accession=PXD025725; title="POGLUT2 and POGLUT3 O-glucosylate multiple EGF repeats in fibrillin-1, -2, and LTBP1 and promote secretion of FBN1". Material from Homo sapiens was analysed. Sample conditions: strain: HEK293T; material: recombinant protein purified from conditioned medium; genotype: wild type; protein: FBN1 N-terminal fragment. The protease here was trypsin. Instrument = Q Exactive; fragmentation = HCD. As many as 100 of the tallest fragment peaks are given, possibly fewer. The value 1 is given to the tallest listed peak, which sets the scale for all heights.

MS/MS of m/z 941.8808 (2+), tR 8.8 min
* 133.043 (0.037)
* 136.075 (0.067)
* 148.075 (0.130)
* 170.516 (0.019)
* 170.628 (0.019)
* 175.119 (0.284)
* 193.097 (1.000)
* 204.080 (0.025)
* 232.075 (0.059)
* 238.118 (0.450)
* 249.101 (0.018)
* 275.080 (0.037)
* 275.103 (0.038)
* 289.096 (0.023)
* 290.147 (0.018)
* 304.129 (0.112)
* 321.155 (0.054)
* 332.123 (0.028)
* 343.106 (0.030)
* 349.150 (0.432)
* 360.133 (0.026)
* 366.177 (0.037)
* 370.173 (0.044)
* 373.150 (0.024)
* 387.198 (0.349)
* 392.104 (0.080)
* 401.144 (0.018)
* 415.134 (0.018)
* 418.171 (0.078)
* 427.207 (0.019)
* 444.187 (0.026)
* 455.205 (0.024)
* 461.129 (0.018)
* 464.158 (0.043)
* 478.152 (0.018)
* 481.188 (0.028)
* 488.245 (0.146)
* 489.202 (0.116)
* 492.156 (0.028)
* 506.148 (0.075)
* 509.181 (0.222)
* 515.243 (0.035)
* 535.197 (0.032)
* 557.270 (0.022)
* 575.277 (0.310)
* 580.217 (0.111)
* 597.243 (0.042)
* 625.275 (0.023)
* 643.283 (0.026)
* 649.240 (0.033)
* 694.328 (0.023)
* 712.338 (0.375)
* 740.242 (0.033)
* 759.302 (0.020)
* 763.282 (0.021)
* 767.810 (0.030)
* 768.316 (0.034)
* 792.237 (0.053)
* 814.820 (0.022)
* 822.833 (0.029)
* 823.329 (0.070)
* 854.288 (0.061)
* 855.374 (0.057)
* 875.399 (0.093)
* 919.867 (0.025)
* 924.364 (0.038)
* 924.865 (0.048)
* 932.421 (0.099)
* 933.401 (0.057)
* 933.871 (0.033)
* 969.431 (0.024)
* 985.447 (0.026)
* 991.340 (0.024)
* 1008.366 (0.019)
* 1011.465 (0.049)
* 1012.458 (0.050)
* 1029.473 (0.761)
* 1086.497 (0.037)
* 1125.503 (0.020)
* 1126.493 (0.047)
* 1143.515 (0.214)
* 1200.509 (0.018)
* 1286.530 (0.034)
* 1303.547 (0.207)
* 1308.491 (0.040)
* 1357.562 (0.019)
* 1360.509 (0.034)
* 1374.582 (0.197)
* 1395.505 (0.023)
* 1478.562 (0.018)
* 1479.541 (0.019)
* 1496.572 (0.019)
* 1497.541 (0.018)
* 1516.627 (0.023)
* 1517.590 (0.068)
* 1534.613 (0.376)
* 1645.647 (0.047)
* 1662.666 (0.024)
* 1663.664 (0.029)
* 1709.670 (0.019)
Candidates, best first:
#1 [+57.0215]-YQC[+57.0215]AC[+57.0215]NPGYHSTPDR, leaning, 75%
Explained peaks:
175.119  y1
290.147  y2
387.198  y3
488.245  y4
575.277  y5
712.338  y6
875.399  y7
932.421  y8
1029.473  y9
515.243  y9++
1143.515  y10
1303.547  y11
1374.582  y12
1534.613  y13
767.810  y13++
1662.666  y14
349.150  b2
509.181  b3
580.217  b4
740.242  b5
854.288  b6
1008.366  b8
1308.491  b10
1395.505  b11
1496.572  b12
370.173  y3-NH3
557.270  y5-H2O
694.328  y6-H2O
1011.465  y9-H2O
1125.503  y10-H2O
1126.493  y10-NH3
1286.530  y11-NH3
1357.562  y12-NH3
1517.590  y13-NH3
759.302  y13-NH3++
1645.647  y14-NH3
822.833  y14-H2O++
823.329  y14-NH3++
332.123  b2-NH3
492.156  b3-NH3
991.340  b8-NH3
1478.562  b12-H2O
1479.541  b12-NH3
193.097  a1
321.155  a2
481.188  a3
204.080  int(C[+57.0215]A-CO)
232.075  int(C[+57.0215]A)
275.080  int(C[+57.0215]N)
289.096  int(QC[+57.0215])
360.133  int(QC[+57.0215]A)
392.104  int(C[+57.0215]AC[+57.0215])
455.205  int(PGYH)
506.148  int(C[+57.0215]AC[+57.0215]N)
643.283  int(PGYHST)
133.043  Imm-C(cam)
136.075  Imm-Y
768.316  y13++ isotope
1663.664  y14 isotope